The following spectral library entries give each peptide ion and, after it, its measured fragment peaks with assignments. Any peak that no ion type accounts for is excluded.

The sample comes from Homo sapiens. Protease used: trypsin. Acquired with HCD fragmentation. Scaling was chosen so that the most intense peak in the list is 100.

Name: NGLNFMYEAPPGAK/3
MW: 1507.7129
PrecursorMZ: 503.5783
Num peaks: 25
120.081 23 imm(F)
129.102 14 y1-H2O+
130.087 7 y1-NH3+
136.076 77 imm(Y)
147.113 12 y1+
171.113 6 int(GL)
172.071 6 b2+
235.143 14 y5++
262.118 7 int(NF)
265.118 8 int(YE-CO)
275.171 6 y3+
285.156 14 b3+
293.113 15 int(YE)
323.171 10 int(APPG)
372.224 35 y4+
399.200 8 b4+
469.277 100 y5+
529.242 12 b5-NH3+
540.314 49 y6+
546.267 22 b5+
651.347 10 y7-H2O+
660.283 8 b6-NH3+
669.357 27 y7+
677.307 6 b6+
832.420 31 y8+
Probability correct: 99%

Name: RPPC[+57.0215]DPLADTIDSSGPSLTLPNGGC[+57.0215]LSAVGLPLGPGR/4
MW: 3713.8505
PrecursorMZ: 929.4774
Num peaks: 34
298.681 19 y6++
329.196 7 y3+
386.217 18 y4+
553.262 8 b10-H2O++
562.269 13 b10++
596.355 100 y6+
599.263 6 int(PNGGC[+57.0215]L)
609.805 8 b11-H2O++
626.275 21 b5+
676.329 9 b12++
709.439 17 y7+
719.842 6 b13++
754.348 6 b14-H2O++
766.461 93 y8+
782.863 8 b15-H2O++
811.432 17 y17++
811.933 19 y17++ 13C
836.409 9 b7+
865.533 35 y9+
907.451 11 b8+
936.571 16 y10+
940.451 8 b18++
981.974 10 b19-H2O++
990.989 6 b19++
1022.483 11 b9+
1038.511 13 b20-H2O++
1047.526 8 b20++
1048.021 13 b20++ 13C
1123.526 10 b10+
1236.610 10 b11+
1351.637 9 b12+
1525.714 8 b14+
1582.736 11 b15+
1621.852 10 y17+
Probability correct: 99%